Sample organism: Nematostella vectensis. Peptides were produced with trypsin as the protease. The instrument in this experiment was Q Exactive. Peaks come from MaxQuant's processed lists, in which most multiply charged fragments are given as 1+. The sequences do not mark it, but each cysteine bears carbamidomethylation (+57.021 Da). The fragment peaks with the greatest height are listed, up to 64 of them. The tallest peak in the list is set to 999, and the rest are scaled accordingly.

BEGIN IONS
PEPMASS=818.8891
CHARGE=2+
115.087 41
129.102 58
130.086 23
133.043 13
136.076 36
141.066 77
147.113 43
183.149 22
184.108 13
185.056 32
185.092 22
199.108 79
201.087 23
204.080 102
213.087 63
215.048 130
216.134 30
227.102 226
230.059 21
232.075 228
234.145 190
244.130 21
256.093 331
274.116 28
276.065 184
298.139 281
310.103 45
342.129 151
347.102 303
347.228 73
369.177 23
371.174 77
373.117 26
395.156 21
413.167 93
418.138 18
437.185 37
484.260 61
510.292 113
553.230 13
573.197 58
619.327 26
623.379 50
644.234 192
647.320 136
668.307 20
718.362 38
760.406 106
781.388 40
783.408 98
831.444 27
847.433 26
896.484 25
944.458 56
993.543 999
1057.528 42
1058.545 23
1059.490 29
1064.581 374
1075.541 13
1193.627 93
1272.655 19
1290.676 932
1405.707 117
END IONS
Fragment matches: y1 +K = 147.113 | y2 +S = 234.145 | y3 +I = 347.228 | y4 +Y = 510.292 | y5 +L = 623.379 | y6 +C = 783.408 | y7 +L = 896.484 | y8 +P = 993.543 | y9 +A = 1064.581 | y10 +E = 1193.627 | y11 +P = 1290.676 | y12 +D = 1405.707 | b2 +AC = 232.075 | b3 +D = 347.102 | b5 +PE = 573.197 | b6 +A = 644.234 | y1-H2O = 129.102 | y1-NH3 = 130.086 | y2-H2O = 216.134 | y11-H2O = 1272.655 | a2 = 204.080 | internal DP-CO = 185.092 | internal PE-CO = 199.108 | internal EA = 201.087 | internal DP = 213.087 | internal PE = 227.102 | internal CD = 276.065 | internal PEA = 298.139 | internal DPE = 342.129 | internal PLC = 371.174 | internal CDP = 373.117 | internal DPEA = 413.167 | internal CLY = 437.185 | internal PLCL = 484.260 | internal PLCLY = 647.320 | internal PEAPLC = 668.307 | internal PLCLYI = 760.406 | immonium C(cam) = 133.043 | immonium Y = 136.076
Best candidate: ACDPEAPLCLYISK, probability 99%
Modified residues: only the fixed ones
Elemental formula: C71H113N17O23S2
Calculated mass: 1635.7637 Da
Precursor mass error: -0.0 ppm
Matched intensity: 83%
Backbone bonds with an ion: 12 of 13
Protein: Tr-type G domain-containing protein (NEMVEDRAFT_v1g162182, A7RSB9)
Position in protein: 359-372
Taxon: Nematostella vectensis
Neutral mass: 1635.764 Da